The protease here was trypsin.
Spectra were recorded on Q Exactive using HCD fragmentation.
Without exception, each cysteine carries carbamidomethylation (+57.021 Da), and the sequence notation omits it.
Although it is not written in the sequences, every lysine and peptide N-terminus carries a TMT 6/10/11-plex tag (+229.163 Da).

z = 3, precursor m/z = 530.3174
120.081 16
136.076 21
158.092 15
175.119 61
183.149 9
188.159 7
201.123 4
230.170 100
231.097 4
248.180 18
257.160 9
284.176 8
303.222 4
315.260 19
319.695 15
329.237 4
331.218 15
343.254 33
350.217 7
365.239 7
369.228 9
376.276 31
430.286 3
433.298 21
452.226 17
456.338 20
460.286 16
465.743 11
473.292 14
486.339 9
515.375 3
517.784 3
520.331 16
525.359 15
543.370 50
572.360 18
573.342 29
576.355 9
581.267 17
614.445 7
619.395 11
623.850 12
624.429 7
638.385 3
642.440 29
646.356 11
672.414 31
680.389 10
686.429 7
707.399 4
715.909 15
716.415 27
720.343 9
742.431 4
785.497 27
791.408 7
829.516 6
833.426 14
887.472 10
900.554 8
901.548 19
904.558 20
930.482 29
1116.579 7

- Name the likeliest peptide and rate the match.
  1. LLSVPLREGYGR	99%

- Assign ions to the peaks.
  - 136.08: immonium Y
- 158.09: y1-NH3
- 175.12: y1
- 230.17: intact tag
- 315.26: a1
- 343.25: b1
- 452.23: y4
- 456.34: b2
- 465.74: y8-NH3++
- 515.38: a3
- 525.36: b3-H2O
- 543.37: b3
- 581.27: y5
- 614.45: a4
- 623.85: y11++
- 624.43: b4-H2O
- 642.44: b4
- 720.34: y6-NH3
- 833.43: y7-NH3
- 930.48: y8-NH3
- 1116.58: y10-NH3
Probable second peptide in the scan: TEIIVPEAEK [z=3] - y1 376.28, b3 573.34, y3 576.36, b4 686.43, b5 785.50